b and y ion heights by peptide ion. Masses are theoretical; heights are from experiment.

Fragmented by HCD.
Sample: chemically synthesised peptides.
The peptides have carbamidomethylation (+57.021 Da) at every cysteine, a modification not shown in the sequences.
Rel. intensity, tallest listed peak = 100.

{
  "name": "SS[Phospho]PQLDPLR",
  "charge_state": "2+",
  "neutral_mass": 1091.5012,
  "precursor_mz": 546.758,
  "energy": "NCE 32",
  "peak_list": {"175.119": [20, "y1"], "288.203": [3, "y2"], "385.256": [100, "y3"], "419.743": [98, "y7^2"], "500.283": [21, "y4"], "613.367": [43, "y5"], "741.425": [91, "y6"], "838.478": [23, "y7"]}
}

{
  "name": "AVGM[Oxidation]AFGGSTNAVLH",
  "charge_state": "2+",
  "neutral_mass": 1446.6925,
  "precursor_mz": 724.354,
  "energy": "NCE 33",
  "peak_list": {"156.077": [100, "y1"], "171.113": [23, "b2"], "228.134": [70, "b3"], "269.161": [79, "y2"], "368.229": [22, "y3"], "375.170": [38, "b4"], "439.266": [13, "y4"], "446.207": [16, "b5"], "501.754": [5, "y10^2"], "537.272": [2, "y11^2"], "553.309": [11, "y5"], "593.275": [6, "b6"], "610.790": [1, "y12^2"], "639.301": [1, "y13^2"], "650.297": [1, "b7"], "654.357": [12, "y6"], "707.318": [3, "b8"], "741.389": [11, "y7"], "798.410": [23, "y8"], "855.432": [96, "y9"], "1002.500": [52, "y10"], "1009.441": [2, "b11"], "1073.537": [39, "y11"], "1080.478": [2, "b12"], "1220.573": [1, "y12"], "1277.594": [7, "y13"]}
}

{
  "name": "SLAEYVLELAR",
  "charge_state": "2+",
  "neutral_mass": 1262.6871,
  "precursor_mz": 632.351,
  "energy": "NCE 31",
  "peak_list": {"175.119": [8, "y1"], "201.123": [84, "b2"], "246.156": [11, "y2"], "272.160": [36, "b3"], "359.240": [19, "y3"], "401.203": [17, "b4"], "488.283": [26, "y4"], "564.266": [9, "b5"], "601.367": [68, "y5"], "700.435": [64, "y6"], "863.499": [85, "y7"], "992.541": [57, "y8"], "1018.546": [17, "b9"], "1063.578": [100, "y9"]}
}

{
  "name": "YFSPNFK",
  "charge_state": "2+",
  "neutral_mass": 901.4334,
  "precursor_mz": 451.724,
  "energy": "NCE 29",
  "peak_list": {"147.113": [6, "y1"], "294.181": [17, "y2"], "311.139": [18, "b2"], "408.224": [8, "y3"], "505.277": [47, "y4"], "592.309": [100, "y5"], "739.377": [48, "y6"]}
}